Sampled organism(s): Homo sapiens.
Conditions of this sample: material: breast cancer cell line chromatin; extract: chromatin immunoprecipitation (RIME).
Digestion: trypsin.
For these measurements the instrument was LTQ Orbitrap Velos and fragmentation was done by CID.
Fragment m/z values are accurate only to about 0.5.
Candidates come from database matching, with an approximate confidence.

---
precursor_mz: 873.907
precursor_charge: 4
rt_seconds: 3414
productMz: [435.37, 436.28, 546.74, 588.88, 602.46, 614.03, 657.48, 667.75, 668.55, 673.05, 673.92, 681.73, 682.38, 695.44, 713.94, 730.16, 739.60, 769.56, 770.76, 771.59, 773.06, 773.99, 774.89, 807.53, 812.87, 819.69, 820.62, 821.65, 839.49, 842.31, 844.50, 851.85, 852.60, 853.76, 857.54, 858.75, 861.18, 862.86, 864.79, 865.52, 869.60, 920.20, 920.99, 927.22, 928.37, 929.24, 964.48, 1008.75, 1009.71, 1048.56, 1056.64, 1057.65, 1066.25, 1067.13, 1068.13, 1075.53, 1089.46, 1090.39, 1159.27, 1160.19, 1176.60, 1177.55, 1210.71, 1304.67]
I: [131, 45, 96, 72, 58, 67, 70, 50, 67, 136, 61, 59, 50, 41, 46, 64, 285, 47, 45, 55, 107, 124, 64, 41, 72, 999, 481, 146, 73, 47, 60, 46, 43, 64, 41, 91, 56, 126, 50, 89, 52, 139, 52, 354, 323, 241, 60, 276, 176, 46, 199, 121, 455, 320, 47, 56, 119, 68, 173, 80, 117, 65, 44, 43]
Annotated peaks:
- y8^2+, 435.37
- y16^3+, 546.74
- b5, 602.46
- y19^3+ or b11-18^2+, 673.05
- b12^2+, 739.60
- y21^3+, 773.06
- y16^2+, 819.69
- y18^2+, 927.22
- y19^2+, 1008.75
- y20^2+, 1066.25
- b9, 1075.53
- y29^3+, 1089.46
- y21^2+, 1159.27
- b10, 1176.60
- b10 isotope, 1177.55
What it could be:
* LNVFKN(+0.98)DQDTWDYTNPNLSGQGDPGSNPNKR [toss-up, 40%]
* LNVFKNDQ(+0.98)DTWDYTNPNLSGQGDPGSNPNKR [long shot, 25%]
* LN(+0.98)VFKNDQDTWDYTNPNLSGQGDPGSNPNKR [long shot, 25%]
The doubt is over which residue is modified.
Protein: Heterogeneous nuclear ribonucleoprotein L (HNRNPL, P14866)
Protein's organism: Homo sapiens